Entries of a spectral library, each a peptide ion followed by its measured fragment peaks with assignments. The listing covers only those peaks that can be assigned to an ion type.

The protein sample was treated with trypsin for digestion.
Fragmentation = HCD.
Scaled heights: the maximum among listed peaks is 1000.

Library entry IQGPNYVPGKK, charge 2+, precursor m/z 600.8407
959.5319 / 1000 "y9"
902.5048 / 166 "y8"
535.7906 / 232 "y10-NH3++"
528.3501 / 121 "y5"
480.7731 / 125 "y9++ 13C"
480.2694 / 123 "y9++"
451.7567 / 83 "y8++"
429.2825 / 746 "y4"
299.1699 / 129 "b3"
283.1765 / 177 "PGK internal"
242.1491 / 379 "b2"
225.1232 / 204 "b2-NH3"
186.0869 / 82 "QG internal"
147.1123 / 172 "y1"
129.1016 / 241 "y1-H2O"
101.0705 / 39 "Q immonium"
86.0959 / 276 "L/I immonium"
Est. probability: 99%

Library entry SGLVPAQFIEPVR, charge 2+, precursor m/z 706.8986
1056.5819 / 626 "y9"
888.5005 / 32 "y7"
760.4300 / 1000 "y6"
742.4161 / 62 "y6-H2O"
697.9020 / 32 "precursor-H2O++"
613.3649 / 36 "y5"
578.3248 / 35 "y10++"
528.7956 / 128 "y9++"
500.2848 / 45 "y4"
371.2383 / 41 "y3"
297.1554 / 32 "PAQ internal"
258.1432 / 364 "b3"
175.1174 / 67 "y1"
120.0795 / 34 "F immonium"
Est. probability: 99%

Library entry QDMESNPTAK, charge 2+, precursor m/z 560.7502
992.4392 / 184 "y9"
877.4120 / 363 "y8"
746.3654 / 388 "y7"
728.3522 / 239 "y7-H2O"
617.3245 / 754 "y6"
551.7464 / 1000 "precursor-H2O++"
416.2500 / 538 "y4"
358.1050 / 199 "b3-NH3"
244.0921 / 165 "b2"
218.1488 / 144 "y2"
201.1226 / 281 "y2-NH3"
147.1119 / 567 "y1"
130.0858 / 155 "y1-NH3"
129.1015 / 303 "y1-H2O"
104.0525 / 152 "M immonium"
101.0703 / 202 "a1"
84.0439 / 135 "E-H2O immonium"
Est. probability: 99%